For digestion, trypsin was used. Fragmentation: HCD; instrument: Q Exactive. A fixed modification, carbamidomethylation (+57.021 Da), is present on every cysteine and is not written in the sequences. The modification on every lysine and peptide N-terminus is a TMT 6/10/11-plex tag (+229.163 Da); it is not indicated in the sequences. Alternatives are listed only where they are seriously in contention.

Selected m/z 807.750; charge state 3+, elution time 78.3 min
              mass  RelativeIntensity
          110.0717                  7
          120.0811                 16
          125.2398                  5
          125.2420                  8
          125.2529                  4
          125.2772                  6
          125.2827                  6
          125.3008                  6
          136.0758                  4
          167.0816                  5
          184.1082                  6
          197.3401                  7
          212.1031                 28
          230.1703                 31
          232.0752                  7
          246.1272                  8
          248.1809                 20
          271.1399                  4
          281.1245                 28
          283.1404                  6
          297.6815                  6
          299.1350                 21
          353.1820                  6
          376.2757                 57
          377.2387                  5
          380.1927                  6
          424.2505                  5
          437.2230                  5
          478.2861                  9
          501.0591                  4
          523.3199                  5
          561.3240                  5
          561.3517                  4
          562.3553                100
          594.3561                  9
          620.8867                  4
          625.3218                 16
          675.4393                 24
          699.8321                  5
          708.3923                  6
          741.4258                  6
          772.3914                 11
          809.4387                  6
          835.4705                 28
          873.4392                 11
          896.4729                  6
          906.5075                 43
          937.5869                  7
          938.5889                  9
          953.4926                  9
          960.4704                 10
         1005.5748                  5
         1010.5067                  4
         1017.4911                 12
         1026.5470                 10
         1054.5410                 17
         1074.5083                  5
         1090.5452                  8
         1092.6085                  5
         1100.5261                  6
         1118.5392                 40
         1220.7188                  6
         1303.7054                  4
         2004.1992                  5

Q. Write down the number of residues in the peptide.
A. It has 17 residues.

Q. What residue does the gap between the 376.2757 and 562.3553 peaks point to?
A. Observed 186.0796, residue mass 186.0793, matched to tryptophan (W).

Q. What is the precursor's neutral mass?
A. Result 2420.228 Da; calc: (m/z − 1.00728) × 3.

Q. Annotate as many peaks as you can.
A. y2+ (562.3553) | y1+ (376.2757) | y5+ (906.5075) | b8+ (1118.5392) | tag ion (230.1703) | int PN (212.1031) | int PNS-H2O (281.1245) | y4+ (835.4705) | y3+ (675.4393) | int PNS (299.1350) | b8-CH4SO+ (1054.5410) | imm(F) (120.0811) | b3+ (625.3218) | b7+ (1017.4911) | b5+ (873.4392) | b4+ (772.3914) | b6+ (960.4704) | b7-CH4SO+ (953.4926) | b2+ (478.2861) | a8+ (1090.5452) | int AC (232.0752) | b8-H2O+ (1100.5261) | int PN-CO (184.1082) | b5-CH4SO+ (809.4387) | b6-CH4SO+ (896.4729) | b4-CH4SO+ (708.3923) | b1+ (377.2387) | y6+ (1005.5748) | y7+ (1092.6085) | b3-CH4SO+ (561.3240) | y9+ (1303.7054)

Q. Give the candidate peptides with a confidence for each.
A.
1. FTM[Oxidation]FTSGTPNSVACIWK: firm, 99%

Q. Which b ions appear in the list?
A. b1, b2, b3, b4, b5, b6, b7 and b8.

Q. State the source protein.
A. Complement C1q-like protein 2 (LOC115561759, A0A8C5ADC7), residues 153 to 169.